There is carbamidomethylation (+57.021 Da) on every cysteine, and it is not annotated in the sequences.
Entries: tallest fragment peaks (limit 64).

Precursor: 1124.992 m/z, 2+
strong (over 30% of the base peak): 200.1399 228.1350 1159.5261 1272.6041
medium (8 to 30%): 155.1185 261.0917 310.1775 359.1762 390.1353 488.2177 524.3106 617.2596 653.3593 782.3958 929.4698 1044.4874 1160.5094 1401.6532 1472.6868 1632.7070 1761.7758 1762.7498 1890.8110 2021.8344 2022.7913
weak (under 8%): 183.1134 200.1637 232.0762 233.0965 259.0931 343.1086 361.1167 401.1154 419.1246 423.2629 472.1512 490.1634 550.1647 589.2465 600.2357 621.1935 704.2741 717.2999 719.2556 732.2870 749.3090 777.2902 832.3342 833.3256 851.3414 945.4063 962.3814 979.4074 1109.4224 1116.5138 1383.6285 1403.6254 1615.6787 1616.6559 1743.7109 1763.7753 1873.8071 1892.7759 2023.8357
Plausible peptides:
#1 NIMEECAELDDFEETLYK [0.99]
Molecular formula: C96H145N21O37S2
Theoretical neutral mass: 2247.9552 Da
Bonds covered: 15 of 17
Precursor neutral mass: 2247.969 Da
Residues whose order the peaks leave open: N1-I2, Y17-K18
Annotated peaks:
- 200.1399: a2+
- 228.1350: b2+
- 232.0762: internal CA
- 233.0965: internal ME-CO
- 259.0931: internal EE
- 261.0917: internal ME
- 310.1775: y2+
- 343.1086: internal ECA-H2O
- 359.1762: b3+
- 361.1167: internal ECA
- 390.1353: internal MEE
- 401.1154: internal EEC-H2O
- 419.1246: internal EEC
- 423.2629: y3+
- 488.2177: b4+
- 490.1634: internal EECA
- 524.3106: y4+
- 550.1647: internal MEEC
- 600.2357: b5-NH3+
- 617.2596: b5+
- 653.3593: y5+
- 777.2902: b6+
- 782.3958: y6+
- 929.4698: y7+
- 1044.4874: y8+
- 1159.5261: y9+
- 1272.6041: y10+
- 1383.6285: y11-H2O+
- 1401.6532: y11+
- 1472.6868: y12+
- 1615.6787: y13-NH3+
- 1632.7070: y13+
- 1743.7109: y14-H2O+
- 1761.7758: y14+
- 1890.8110: y15+
- 2021.8344: y16+

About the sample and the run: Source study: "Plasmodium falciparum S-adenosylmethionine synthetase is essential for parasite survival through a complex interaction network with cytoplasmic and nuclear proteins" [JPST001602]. Experimental condition: organism: Plasmodium falciparum; strain: NF54; extract: streptavidin pull-down of biotinylated proteins; method: nanoLC-MS/MS Orbitrap Exploris 480 DDA positive mode. For digestion, trypsin was used. Which fragmentation method? HCD.